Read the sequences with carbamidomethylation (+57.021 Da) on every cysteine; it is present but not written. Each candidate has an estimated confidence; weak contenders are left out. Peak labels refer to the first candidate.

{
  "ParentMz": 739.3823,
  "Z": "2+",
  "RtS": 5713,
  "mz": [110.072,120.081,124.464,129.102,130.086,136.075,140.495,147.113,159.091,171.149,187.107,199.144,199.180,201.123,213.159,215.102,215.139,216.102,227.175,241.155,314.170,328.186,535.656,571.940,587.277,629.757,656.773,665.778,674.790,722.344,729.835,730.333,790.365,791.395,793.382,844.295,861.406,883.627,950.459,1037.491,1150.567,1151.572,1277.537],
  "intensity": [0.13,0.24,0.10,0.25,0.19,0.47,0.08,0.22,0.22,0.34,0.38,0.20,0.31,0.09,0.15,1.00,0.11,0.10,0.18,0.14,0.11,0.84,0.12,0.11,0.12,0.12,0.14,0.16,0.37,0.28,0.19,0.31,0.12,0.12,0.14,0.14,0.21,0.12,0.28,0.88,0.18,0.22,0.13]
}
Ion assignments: y1 = 147.11, y6 = 722.34, y8 = 950.46, y9 = 1037.49, y10 = 1150.57, b2 = 215.10, b3 = 328.19, y1-H2O = 129.10, y1-NH3 = 130.09, a2 = 187.11, int LL-CO = 199.18, int LS = 201.12, int VL = 213.16, int LT = 215.14, int LL = 227.18, y10 13C = 1151.57
Assignment: DVLLSDLTNCTVK (confidence 0.99)
Precursor mass error: +0.4 ppm
Bonds covered: 6 of 12
Protein match: Tubulin-specific chaperone C (Tbcc, Q8VCN9)

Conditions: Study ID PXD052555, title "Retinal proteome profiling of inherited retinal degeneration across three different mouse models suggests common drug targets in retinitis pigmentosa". The material is from Mus musculus. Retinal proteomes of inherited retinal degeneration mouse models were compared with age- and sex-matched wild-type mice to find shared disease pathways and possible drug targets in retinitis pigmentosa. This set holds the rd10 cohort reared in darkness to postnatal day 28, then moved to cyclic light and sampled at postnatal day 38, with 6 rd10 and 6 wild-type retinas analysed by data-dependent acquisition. Sample conditions: material: retina; genotype: wild type; health: healthy; time: postnatal day 38; setting: dark rearing to postnatal day 28, then cyclic light rearing for 9 days; sex: male. The digestion used trypsin. Fragmentation: HCD; instrument: Q Exactive.